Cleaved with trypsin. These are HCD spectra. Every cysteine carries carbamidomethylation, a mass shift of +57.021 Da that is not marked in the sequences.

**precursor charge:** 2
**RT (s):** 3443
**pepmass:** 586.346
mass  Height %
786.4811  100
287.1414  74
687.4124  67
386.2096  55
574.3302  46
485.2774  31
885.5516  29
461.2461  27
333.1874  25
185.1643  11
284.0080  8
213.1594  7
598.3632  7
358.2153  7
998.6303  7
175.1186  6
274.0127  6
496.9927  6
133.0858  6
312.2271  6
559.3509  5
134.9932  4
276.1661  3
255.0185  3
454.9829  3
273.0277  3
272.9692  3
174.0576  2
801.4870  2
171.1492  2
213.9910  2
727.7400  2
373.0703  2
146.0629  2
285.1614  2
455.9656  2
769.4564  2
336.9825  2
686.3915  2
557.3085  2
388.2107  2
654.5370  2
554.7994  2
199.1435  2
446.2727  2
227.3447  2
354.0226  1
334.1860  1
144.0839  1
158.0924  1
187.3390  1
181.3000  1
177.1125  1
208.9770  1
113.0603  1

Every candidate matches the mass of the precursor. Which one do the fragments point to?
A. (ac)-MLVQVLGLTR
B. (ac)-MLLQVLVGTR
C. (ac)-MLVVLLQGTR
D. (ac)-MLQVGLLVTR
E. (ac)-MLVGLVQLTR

C, (ac)-MLVVLLQGTR. b and y ion matches: 10 for A, 7 for B, 14 for C, 6 for D and 8 for E.

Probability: 99%
Annotated peaks: 175.1186 is y1 +R, 276.1661 is y2 +T, 333.1874 is y3 +G, 461.2461 is y4 +Q, 574.3302 is y5 +L, 687.4124 is y6 +L, 786.4811 is y7 +V, 885.5516 is y8 +V, 998.6303 is y9 +L, 174.0576 is b1 +(ac)-M, 287.1414 is b2 +L, 386.2096 is b3 +V, 485.2774 is b4 +V, 598.3632 is b5 +L, 158.0924 is y1-NH3, 557.3085 is y5-NH3, 769.4564 is y7-NH3, 146.0629 is a1, 358.2153 is a3, 171.1492 is VV-CO internal, 185.1643 is LV-CO internal, 199.1435 is VV internal, 213.1594 is LV internal, 312.2271 is LVV internal